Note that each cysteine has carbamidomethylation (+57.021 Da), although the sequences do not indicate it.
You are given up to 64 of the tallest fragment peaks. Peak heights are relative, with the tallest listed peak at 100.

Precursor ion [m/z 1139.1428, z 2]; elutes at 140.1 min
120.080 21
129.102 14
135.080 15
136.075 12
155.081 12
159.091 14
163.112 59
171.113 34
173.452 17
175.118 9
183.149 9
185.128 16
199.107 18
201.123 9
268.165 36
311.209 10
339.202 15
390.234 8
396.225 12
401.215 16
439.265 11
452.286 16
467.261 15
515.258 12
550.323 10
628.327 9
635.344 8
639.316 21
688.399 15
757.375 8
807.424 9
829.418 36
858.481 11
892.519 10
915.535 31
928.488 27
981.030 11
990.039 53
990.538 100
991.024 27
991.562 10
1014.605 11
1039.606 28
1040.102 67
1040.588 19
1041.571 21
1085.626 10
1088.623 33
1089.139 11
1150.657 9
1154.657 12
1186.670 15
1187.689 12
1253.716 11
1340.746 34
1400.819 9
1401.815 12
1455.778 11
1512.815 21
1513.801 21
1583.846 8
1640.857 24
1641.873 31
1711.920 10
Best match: TPPPELLQ(+0.98)TLTAVGGIGQLTAAK, medium or TPPPELLQTLTAVGGIGQLTAAK via the M+1 peak, very low
The extra dalton could be deamidation or an isotope peak.
Assigned peaks for the first candidate:
120.080 21 unassigned
129.102 14 y1-H2O
135.080 15 unassigned
136.075 12 unassigned
155.081 12 unassigned
159.091 14 unassigned
163.112 59 unassigned
171.113 34 a2
173.452 17 unassigned
175.118 9 unassigned
183.149 9 unassigned
185.128 16 unassigned
199.107 18 b2
201.123 9 y2-NH3
268.165 36 a3
311.209 10 unassigned
339.202 15 unassigned
390.234 8 y4
396.225 12 unassigned
401.215 16 unassigned
439.265 11 unassigned
452.286 16 unassigned
467.261 15 unassigned
515.258 12 unassigned
550.323 10 PPELL internal
628.327 9 unassigned
635.344 8 b6
639.316 21 unassigned
688.399 15 y7
757.375 8 unassigned
807.424 9 unassigned
829.418 36 unassigned
858.481 11 unassigned
892.519 10 unassigned
915.535 31 y10
928.488 27 unassigned
981.030 11 unassigned
990.039 53 unassigned
990.538 100 unassigned
991.024 27 unassigned
991.562 10 y20^2+
1014.605 11 y11
1039.606 28 unassigned
1040.102 67 y21^2+
1040.588 19 unassigned
1041.571 21 unassigned
1085.626 10 y12
1088.623 33 y22^2+
1089.139 11 unassigned
1150.657 9 unassigned
1154.657 12 unassigned
1186.670 15 y13
1187.689 12 unassigned
1253.716 11 unassigned
1340.746 34 unassigned
1400.819 9 y15
1401.815 12 y15 M+1
1455.778 11 unassigned
1512.815 21 y16-NH3
1513.801 21 unassigned
1583.846 8 unassigned
1640.857 24 unassigned
1641.873 31 unassigned
1711.920 10 unassigned

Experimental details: This sample is of Homo sapiens origin. Conditions of this sample: strain: HEK293T; material: cells; genotype: 3x-FLAG-viperin overexpression; treatment: anti-FLAG pull-down; extract: anti-FLAG immunoprecipitation. Proteolytic enzyme: trypsin. Instrument: Orbitrap Fusion, HCD.